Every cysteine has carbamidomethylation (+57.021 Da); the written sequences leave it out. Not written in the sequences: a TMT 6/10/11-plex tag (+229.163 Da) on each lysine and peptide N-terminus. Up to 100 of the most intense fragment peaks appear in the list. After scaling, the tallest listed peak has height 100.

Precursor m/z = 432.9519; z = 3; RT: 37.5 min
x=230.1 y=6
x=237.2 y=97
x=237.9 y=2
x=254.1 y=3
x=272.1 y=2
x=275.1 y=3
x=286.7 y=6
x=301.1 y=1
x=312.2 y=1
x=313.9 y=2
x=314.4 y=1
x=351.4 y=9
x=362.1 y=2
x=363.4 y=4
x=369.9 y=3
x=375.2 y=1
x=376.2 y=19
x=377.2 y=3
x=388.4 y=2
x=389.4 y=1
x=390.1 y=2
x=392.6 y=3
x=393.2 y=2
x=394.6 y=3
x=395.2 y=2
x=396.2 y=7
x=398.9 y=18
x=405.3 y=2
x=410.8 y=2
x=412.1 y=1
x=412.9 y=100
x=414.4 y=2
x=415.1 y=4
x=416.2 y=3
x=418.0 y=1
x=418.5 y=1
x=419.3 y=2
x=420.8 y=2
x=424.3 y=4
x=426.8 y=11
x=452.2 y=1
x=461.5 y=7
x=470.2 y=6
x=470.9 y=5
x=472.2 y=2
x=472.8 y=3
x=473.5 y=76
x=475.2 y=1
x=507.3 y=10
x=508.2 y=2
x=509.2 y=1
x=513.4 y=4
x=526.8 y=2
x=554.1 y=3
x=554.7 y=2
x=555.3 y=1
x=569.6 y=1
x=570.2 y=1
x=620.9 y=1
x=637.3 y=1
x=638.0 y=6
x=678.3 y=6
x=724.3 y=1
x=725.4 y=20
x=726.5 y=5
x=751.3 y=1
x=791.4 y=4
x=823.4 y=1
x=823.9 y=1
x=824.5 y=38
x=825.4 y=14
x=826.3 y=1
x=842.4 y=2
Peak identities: 376.2 -> y1 +K, 473.5 -> y2 +P, 237.2 -> y2^2+, 286.7 -> y3^2+ +V, 513.4 -> b3 +VAL, 725.4 -> b5 +PD, 824.5 -> b6 +V, 412.9 -> b6^2+, 426.8 -> prec-H2O^3+, 377.2 -> y1 isotope, 726.5 -> b5 isotope, 825.4 -> b6 isotope
Interpretation: VALPDVPK [high, 85%]
Modified residues: only the fixed ones; Chemical formula: C55[13C]8H107N11[15N]2O15; Theoretical neutral mass: 1295.8219 Da; Mass error: +9.2 ppm; Bonds covered: 4 of 7; From protein: Aconitate hydratase A (acnA, P25516); Residues whose order the peaks leave open: V1-L3, P4-D5

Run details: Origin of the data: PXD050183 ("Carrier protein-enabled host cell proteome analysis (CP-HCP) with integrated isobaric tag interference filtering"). Source organism: Escherichia coli. Conditions of this sample: strain: DH5-alpha; material: cell lysate digest; medium: LB broth. Proteolysis: trypsin. Tandem mass spectra were obtained on Orbitrap Fusion by means of CID fragmentation. Expect fragment mass errors of up to 0.5 m/z.